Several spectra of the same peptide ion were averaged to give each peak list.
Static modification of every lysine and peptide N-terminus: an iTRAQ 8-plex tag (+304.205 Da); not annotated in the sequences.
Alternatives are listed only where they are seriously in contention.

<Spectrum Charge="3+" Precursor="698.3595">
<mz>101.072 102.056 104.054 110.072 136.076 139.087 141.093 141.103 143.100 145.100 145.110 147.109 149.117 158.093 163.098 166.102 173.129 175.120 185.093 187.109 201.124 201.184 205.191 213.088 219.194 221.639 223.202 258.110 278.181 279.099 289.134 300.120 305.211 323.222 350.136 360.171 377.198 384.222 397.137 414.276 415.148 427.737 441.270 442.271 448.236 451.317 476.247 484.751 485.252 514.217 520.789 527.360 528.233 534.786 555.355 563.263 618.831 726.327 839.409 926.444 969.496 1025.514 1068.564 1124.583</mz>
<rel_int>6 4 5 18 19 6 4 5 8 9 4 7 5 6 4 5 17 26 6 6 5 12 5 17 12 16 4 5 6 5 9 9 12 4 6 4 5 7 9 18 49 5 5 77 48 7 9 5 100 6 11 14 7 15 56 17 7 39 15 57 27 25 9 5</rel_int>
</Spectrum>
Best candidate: HLPDSDVVSIYDAAMR
Match confidence: 99%
Modified residues: only the fixed ones
Molecular formula: C84[13C]7H145N24[15N]O29S
Calculated monoisotopic mass: 2092.0566 Da
Bonds covered: 13 of 15
Protein match: Aconitate hydratase A (acnA, P25516)
Location: 741-756
Protein's organism: Escherichia coli
Labelled peaks: 104.054 (imm(M)) | 110.072 (imm(H)) | 136.076 (imm(Y)) | 158.093 (y1-NH3) | 173.129 (int SI-CO) | 175.120 (y1) | 185.093 (int PD-CO) | 187.109 (int VS) | 201.124 (int SI) | 213.088 (int PD) | 221.639 (b1^2) | 258.110 (int DAA) | 278.181 (b2^2) | 279.099 (int YD) | 289.134 (y2-NH3) | 300.120 (int PDS) | 305.211 (cleaved tag) | 350.136 (int YDA) | 360.171 (y3-NH3) | 377.198 (y3) | 384.222 (b4^2) | 414.276 (a1) | 415.148 (int PDSD) | 427.737 (b5^2) | 442.271 (b1) | 448.236 (y4) | 476.247 (b6-H2O^2) | 485.252 (b6^2) | 514.217 (int PDSDV) | 527.360 (a2) | 534.786 (b7^2) | 555.355 (b2) | 563.263 (y5) | 618.831 (b9-H2O^2) | 726.327 (y6) | 839.409 (y7) | 926.444 (y8) | 969.496 (b6) | 1025.514 (y9) | 1068.564 (b7) | 1124.583 (y10)

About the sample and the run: Organism: Escherichia coli. Tandem mass spectra were obtained by HCD.